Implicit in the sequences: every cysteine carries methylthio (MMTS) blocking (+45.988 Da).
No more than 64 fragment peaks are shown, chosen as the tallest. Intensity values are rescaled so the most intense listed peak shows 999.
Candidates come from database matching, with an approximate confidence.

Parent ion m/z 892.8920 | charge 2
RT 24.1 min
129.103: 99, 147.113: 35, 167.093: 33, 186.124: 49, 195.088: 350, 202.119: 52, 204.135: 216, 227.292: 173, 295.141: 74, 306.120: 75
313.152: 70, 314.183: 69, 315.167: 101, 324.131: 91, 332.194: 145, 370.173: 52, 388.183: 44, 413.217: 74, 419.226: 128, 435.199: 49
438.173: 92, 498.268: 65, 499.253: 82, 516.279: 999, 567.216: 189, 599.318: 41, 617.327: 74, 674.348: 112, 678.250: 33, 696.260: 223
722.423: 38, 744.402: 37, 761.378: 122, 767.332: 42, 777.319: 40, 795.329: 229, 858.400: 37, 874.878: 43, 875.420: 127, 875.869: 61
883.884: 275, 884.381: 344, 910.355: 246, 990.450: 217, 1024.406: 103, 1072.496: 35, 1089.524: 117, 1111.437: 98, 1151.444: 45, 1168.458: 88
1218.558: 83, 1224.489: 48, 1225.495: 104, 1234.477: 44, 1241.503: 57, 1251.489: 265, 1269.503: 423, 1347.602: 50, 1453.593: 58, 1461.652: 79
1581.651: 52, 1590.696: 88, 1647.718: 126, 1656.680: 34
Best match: HGENEEVDNSGTPSQGK
Reliability: 0.99
Mods: none
Chemical formula: C70H109N23O32
Intensity explained: 89%
Measured neutral mass: 1783.769 Da
Explained peaks:
129.103: 99 "y1-18", 147.113: 35 "y1", 167.093: 33 "a2", 186.124: 49 "y2-18", 195.088: 350 "b2", 202.119: 52 "n/a", 204.135: 216 "y2", 227.292: 173 "n/a", 295.141: 74 "PSQ-18 internal", 306.120: 75 "b3-18"
313.152: 70 "PSQ internal", 314.183: 69 "y3-18", 315.167: 101 "y3-17", 324.131: 91 "b3", 332.194: 145 "y3", 370.173: 52 "PSQG internal", 388.183: 44 "n/a", 413.217: 74 "n/a", 419.226: 128 "y4", 435.199: 49 "n/a"
438.173: 92 "b4", 498.268: 65 "y5-18", 499.253: 82 "y5-17", 516.279: 999 "y5", 567.216: 189 "b5", 599.318: 41 "y6-18", 617.327: 74 "y6", 674.348: 112 "y7", 678.250: 33 "b6-18", 696.260: 223 "b6"
722.423: 38 "n/a", 744.402: 37 "n/a", 761.378: 122 "y8", 767.332: 42 "a7", 777.319: 40 "b7-18", 795.329: 229 "b7", 858.400: 37 "y9-17", 874.878: 43 "n/a", 875.420: 127 "y9", 875.869: 61 "n/a"
883.884: 275 "prec-18(2+)", 884.381: 344 "prec-17(2+)", 910.355: 246 "b8", 990.450: 217 "y10", 1024.406: 103 "b9", 1072.496: 35 "y11-17", 1089.524: 117 "y11", 1111.437: 98 "b10", 1151.444: 45 "n/a", 1168.458: 88 "b11"
1218.558: 83 "y12", 1224.489: 48 "n/a", 1225.495: 104 "n/a", 1234.477: 44 "n/a", 1241.503: 57 "a12", 1251.489: 265 "b12-18", 1269.503: 423 "b12", 1347.602: 50 "y13", 1453.593: 58 "b14", 1461.652: 79 "y14"
1581.651: 52 "b15", 1590.696: 88 "y15", 1647.718: 126 "y16", 1656.680: 34 "n/a"

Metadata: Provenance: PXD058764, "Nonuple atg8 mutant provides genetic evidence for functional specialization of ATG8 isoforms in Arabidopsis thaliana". Sample species: Arabidopsis thaliana. Sample details: strain: Col-0; material: seedlings, 7-day-old; extract: streptavidin pull-down of biotinylated proteins, on-bead trypsin digest. Digestion was done with trypsin. Fragmentation was carried out by HCD, with Orbitrap Exploris 480 as the instrument.